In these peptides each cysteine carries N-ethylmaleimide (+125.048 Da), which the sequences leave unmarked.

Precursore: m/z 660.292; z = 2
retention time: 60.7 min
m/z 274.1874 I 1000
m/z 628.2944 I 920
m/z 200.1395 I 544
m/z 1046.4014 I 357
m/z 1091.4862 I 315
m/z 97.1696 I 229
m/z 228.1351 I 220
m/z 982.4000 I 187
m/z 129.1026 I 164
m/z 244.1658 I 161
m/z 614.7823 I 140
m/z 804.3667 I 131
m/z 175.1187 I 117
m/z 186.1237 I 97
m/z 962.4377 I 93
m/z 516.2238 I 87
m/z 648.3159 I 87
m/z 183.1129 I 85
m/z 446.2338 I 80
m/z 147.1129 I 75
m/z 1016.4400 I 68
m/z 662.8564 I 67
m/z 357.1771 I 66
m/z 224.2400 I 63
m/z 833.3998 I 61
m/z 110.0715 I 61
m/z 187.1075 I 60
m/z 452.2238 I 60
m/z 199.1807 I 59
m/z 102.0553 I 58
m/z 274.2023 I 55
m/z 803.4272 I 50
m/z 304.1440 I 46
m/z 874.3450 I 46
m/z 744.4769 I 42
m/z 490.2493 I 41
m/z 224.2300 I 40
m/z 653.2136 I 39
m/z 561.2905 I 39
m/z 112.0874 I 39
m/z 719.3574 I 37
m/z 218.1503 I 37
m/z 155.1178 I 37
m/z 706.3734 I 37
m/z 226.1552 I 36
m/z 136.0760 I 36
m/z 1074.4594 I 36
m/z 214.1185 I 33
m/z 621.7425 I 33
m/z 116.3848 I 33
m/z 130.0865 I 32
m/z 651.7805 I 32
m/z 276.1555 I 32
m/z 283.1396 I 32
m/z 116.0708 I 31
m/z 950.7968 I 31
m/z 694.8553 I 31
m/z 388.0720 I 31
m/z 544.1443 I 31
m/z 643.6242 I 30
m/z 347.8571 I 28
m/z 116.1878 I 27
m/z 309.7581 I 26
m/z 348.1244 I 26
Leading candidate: M(+15.99)RPDWGDGDVR - 0.99
Modified residues: oxidation on M1 | Elemental formula: C54H82N18O19S | Calculated mass: 1318.5724 Da | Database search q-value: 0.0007 | From protein: Serrate RNA effector molecule homolog (Ars2, Q9V9K7) | Species: Drosophila melanogaster | Neutral mass: 1318.569 Da | Order not shown by the fragments: M1-R2, P3-D4, W5-D7, G8-D9
Peak identities:
m/z 274.1874 I 1000 = y2
m/z 628.2944 I 920 = precursor-CH4SO++
m/z 200.1395 I 544 = ?
m/z 1046.4014 I 357 = b9
m/z 1091.4862 I 315 = ?
m/z 97.1696 I 229 = ?
m/z 228.1351 I 220 = ?
m/z 982.4000 I 187 = b9-CH4SO
m/z 129.1026 I 164 = ?
m/z 244.1658 I 161 = ?
m/z 614.7823 I 140 = ?
m/z 804.3667 I 131 = y7
m/z 175.1187 I 117 = y1
m/z 186.1237 I 97 = ?
m/z 962.4377 I 93 = ?
m/z 516.2238 I 87 = b4
m/z 648.3159 I 87 = ?
m/z 183.1129 I 85 = ?
m/z 446.2338 I 80 = y4
m/z 147.1129 I 75 = ?
m/z 1016.4400 I 68 = y9
m/z 662.8564 I 67 = ?
m/z 357.1771 I 66 = ?
m/z 224.2400 I 63 = ?
m/z 833.3998 I 61 = ?
m/z 110.0715 I 61 = ?
m/z 187.1075 I 60 = ?
m/z 452.2238 I 60 = b4-CH4SO
m/z 199.1807 I 59 = ?
m/z 102.0553 I 58 = ?
m/z 274.2023 I 55 = ?
m/z 803.4272 I 50 = ?
m/z 304.1440 I 46 = b2
m/z 874.3450 I 46 = b7
m/z 744.4769 I 42 = ?
m/z 490.2493 I 41 = ?
m/z 224.2300 I 40 = ?
m/z 653.2136 I 39 = ?
m/z 561.2905 I 39 = ?
m/z 112.0874 I 39 = immonium R-NH3
m/z 719.3574 I 37 = ?
m/z 218.1503 I 37 = ?
m/z 155.1178 I 37 = ?
m/z 706.3734 I 37 = ?
m/z 226.1552 I 36 = ?
m/z 136.0760 I 36 = ?
m/z 1074.4594 I 36 = ?
m/z 214.1185 I 33 = ?
m/z 621.7425 I 33 = ?
m/z 116.3848 I 33 = ?
m/z 130.0865 I 32 = ?
m/z 651.7805 I 32 = precursor-NH3++
m/z 276.1555 I 32 = ?
m/z 283.1396 I 32 = ?
m/z 116.0708 I 31 = ?
m/z 950.7968 I 31 = ?
m/z 694.8553 I 31 = ?
m/z 388.0720 I 31 = ?
m/z 544.1443 I 31 = ?
m/z 643.6242 I 30 = ?
m/z 347.8571 I 28 = ?
m/z 116.1878 I 27 = ?
m/z 309.7581 I 26 = ?
m/z 348.1244 I 26 = ?
Another precursor seems to contribute: NIEENASADVEK, 2+, precursor 659.81. Ions: y1 at 147.1129, b2 at 228.1351, y2 at 276.1555, b3 at 357.1771, y4 at 490.2493, y5 at 561.2905, y6 at 648.3159, y7 at 719.3574, y8 at 833.3998, y9 at 962.4377, y10 at 1091.4862

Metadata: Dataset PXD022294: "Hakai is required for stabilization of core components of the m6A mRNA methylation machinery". The sample was prepared from Drosophila melanogaster. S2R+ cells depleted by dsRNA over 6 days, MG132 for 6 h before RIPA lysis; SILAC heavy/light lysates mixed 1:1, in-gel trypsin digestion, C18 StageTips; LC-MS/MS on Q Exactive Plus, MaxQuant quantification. Sample conditions: strain: S2R+; material: cells; genotype: control knockdown (lacZ dsRNA). Enzyme: trypsin. Peptides were fragmented with HCD and the spectra were recorded on Q Exactive Plus.